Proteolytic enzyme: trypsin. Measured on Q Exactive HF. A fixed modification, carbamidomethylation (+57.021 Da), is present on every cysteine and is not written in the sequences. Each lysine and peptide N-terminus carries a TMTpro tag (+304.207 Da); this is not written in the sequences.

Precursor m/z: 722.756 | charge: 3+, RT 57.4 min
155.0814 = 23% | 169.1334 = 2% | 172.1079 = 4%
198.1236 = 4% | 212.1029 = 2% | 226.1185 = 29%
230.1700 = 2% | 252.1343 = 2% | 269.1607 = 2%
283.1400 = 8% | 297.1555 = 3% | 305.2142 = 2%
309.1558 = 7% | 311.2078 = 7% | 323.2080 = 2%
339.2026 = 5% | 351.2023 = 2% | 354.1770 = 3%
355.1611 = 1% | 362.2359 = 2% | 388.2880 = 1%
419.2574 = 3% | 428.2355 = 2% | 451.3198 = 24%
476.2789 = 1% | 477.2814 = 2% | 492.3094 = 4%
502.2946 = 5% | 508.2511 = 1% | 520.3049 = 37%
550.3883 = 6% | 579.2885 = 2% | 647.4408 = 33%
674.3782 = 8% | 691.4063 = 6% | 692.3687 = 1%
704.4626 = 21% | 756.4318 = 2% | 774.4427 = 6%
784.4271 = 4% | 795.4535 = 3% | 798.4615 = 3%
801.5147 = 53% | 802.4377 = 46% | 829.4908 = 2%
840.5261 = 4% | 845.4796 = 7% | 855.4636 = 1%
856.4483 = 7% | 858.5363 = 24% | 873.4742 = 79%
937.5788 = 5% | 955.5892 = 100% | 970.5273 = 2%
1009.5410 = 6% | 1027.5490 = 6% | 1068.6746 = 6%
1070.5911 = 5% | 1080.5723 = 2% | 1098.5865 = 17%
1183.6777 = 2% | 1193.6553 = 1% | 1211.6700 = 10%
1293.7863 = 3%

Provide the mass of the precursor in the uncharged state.
The m/z less the proton mass (1.00728), all multiplied by 3, is 2165.246 Da.

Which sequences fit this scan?
GGTPGQAPGALPGPGPVK - 99%

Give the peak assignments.
955.5892 = y7 | 873.4742 = b7 | 801.5147 = y5 | 802.4377 = b6 | 520.3049 = b3 | 647.4408 = y3 | 226.1185 = int. APG | 451.3198 = y1 | 858.5363 = y6 | 155.0814 = int. PG | 704.4626 = y4 | 1098.5865 = b10 | 1211.6700 = b11 | 283.1400 = int. PGQ | 674.3782 = b5 | 309.1558 = int. PGPG | 856.4483 = b7-NH3 | 845.4796 = a7 | 1027.5490 = b9 | 1009.5410 = b9-H2O | 1068.6746 = y8 | 774.4427 = a6 | 550.3883 = y2 | 339.2026 = int. PGAL | 1070.5911 = a10 | 502.2946 = b3-H2O | 784.4271 = b6-H2O | 492.3094 = a3 | 1293.7863 = y11 | 419.2574 = b2 | 297.1555 = int. QAP | 354.1770 = int. PGQA | 1080.5723 = b10-H2O | 1183.6777 = a11 | 252.1343 = int. PGP | 970.5273 = b8 | 362.2359 = b1 | 305.2142 = cleaved tag | 212.1029 = int. GPG | 351.2023 = int. PGPV | 855.4636 = b7-H2O | 508.2511 = int. PGQAPG | 1193.6553 = b11-H2O